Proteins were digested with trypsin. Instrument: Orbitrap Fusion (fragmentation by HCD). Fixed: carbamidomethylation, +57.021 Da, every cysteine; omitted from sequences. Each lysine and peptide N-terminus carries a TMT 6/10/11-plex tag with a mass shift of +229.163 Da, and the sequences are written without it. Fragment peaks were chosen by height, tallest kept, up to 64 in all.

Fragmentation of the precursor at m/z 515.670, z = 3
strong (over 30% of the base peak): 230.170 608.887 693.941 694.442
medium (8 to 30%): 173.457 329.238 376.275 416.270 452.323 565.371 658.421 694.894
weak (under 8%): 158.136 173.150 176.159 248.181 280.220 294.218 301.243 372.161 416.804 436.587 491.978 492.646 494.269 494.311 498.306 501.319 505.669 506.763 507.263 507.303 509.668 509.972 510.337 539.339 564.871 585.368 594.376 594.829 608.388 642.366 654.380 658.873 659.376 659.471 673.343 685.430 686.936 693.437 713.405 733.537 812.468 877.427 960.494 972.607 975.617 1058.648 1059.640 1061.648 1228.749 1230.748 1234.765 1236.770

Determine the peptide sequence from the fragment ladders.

Precursor m/z = 515.670, charge = 3+, neutral mass = 1543.988 Da.

Reading the b ions from the N-terminus, with a proton (1.007) as the start:
b1 329.238: +328.231 = V with the terminal +229.16
b2 416.270: +87.032 = S
b4 642.366: +226.096 = a gap (could be E + P, in either order)
b5 713.405: +71.039 = A
b6 812.468: +99.063 = V
The last b ion falls 714.52 short of MH+ minus water, which corresponds to possibly K(+229.16) + K(+229.16)

These singly charged ions give only part of the sequence: VS(226.096 Da)AV(714.52 Da).

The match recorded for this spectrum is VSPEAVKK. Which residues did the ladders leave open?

- PE: calculated 226.095, observed 226.096
- K[TMT6plex]K[TMT6plex]: calculated 714.516, observed 714.52
The peptide's calculated mass is 1543.991 Da.

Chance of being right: 0.99
Annotation: [(376.275, "y1"), (733.537, "y2"), (416.804, "y3^2+"), (452.323, "y4^2+"), (565.371, "y6^2+"), (608.887, "y7^2+"), (329.238, "b1"), (416.270, "b2"), (642.366, "b4"), (713.405, "b5"), (812.468, "b6"), (585.368, "b7^2+"), (301.243, "a1"), (509.668, "precursor-18^3+"), (230.170, "intact tag")]